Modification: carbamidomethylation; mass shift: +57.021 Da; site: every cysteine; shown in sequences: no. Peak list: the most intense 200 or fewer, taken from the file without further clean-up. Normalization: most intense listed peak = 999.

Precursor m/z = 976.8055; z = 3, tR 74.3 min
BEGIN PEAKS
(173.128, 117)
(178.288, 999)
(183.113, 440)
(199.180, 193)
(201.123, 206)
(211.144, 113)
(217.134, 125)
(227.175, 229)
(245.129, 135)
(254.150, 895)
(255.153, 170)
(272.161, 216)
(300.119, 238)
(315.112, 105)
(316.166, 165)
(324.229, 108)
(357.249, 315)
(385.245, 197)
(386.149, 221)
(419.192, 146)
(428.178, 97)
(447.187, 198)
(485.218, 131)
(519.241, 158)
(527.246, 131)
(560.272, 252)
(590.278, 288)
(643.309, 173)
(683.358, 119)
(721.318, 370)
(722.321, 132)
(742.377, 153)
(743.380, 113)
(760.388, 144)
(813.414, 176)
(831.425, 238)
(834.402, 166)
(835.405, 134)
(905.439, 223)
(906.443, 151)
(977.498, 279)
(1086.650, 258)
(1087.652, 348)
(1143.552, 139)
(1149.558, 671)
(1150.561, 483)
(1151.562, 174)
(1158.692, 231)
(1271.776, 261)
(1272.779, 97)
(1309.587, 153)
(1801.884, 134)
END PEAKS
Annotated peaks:
173.13	a2
183.11	b2-H2O
201.12	b2
211.14	int(IP)
217.13	int(PF-CO)
245.13	int(PF)
254.15	b3-H2O
255.15	b3-H2O isotope
272.16	b3
300.12	int(PSD)
316.17	int(PFA)
357.25	a4
385.25	b4
447.19	int(PSDF)
519.24	y4
560.27	int(PSDFI)
590.28	y5
721.32	y6
722.32	y6 isotope
813.41	b8-H2O
831.43	b8
834.40	y7
835.41	y7 isotope
905.44	y8
906.44	y8 isotope
1149.56	y10
1150.56	y10 isotope
1151.56	y10 2nd isotope
1309.59	y11
Best match: VTAIPSDFITVASTESCPFAIMANEEK (90%)
PTMs: only the fixed ones | Molecular formula: C128H202N30O44S2 | Monoisotopic mass: 2927.3933 Da | Mass error: +0.5 ppm | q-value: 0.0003

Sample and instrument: The sample was prepared from Escherichia coli. Conditions of this sample: run type: fraction series; strain: K12; material: affinity pull-down eluate from cell lysate; genotype: SPA-tagged yacL; treatment: anti-FLAG pull-down, bait YacL; extract: sulfo-SDA crosslinked tryptic peptides, peptide size exclusion fraction; fraction: SEC fraction 07. Cleavage enzyme: trypsin. The experiment used Orbitrap Fusion Lumos as its mass spectrometer.